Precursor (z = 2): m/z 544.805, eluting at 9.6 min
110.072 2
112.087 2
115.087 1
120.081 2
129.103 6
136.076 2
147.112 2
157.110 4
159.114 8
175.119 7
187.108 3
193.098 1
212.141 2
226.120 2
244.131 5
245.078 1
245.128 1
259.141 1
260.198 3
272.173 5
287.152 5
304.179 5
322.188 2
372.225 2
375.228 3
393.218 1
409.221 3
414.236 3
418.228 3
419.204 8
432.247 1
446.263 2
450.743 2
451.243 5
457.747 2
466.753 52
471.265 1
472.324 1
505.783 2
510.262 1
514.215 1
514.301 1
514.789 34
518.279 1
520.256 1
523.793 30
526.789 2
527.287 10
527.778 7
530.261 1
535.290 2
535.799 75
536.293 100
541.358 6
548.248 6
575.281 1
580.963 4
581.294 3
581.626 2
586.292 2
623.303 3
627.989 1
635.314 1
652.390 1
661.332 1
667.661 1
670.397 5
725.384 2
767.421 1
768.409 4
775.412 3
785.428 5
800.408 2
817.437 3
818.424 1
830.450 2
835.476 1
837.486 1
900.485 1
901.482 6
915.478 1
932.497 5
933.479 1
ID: FRDEIRPR (confident)
Modifications: none | Calculated monoisotopic mass: 1087.5887 Da | Share of listed intensity explained: 50% | Cleavages seen: 7 of 7 | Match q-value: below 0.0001 | Protein match: Proline--tRNA ligase (proS, Q72CD8) | Taxon: Nitratidesulfovibrio vulgaris | Neutral mass: 1087.595 Da | Stretches of unproven order: none
Assigned peaks:
112.087  imm R-NH3
120.081  imm F
157.110  y1-H2O
175.119  y1
245.078  internal DE
272.173  y2
287.152  b2-NH3
304.179  b2
393.218  y6(2+)
409.221  b6(2+)
419.204  b3
457.747  b7(2+)
471.265  y7(2+)
520.256  a4
535.799  prec-H2O(2+)
536.293  prec-NH3(2+)
541.358  y4
548.248  b4
652.390  y5-H2O
661.332  b5
670.397  y5
767.421  y6-H2O
768.409  y6-NH3
785.428  y6
800.408  b6-NH3
817.437  b6

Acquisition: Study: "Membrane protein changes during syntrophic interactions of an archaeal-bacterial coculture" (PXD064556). The study's record names Nitratidesulfovibrio vulgaris str. Hildenborough and Methanococcus maripaludis S2. Protein digestion was performed with trypsin. Acquisition: HCD on Orbitrap Exploris 480.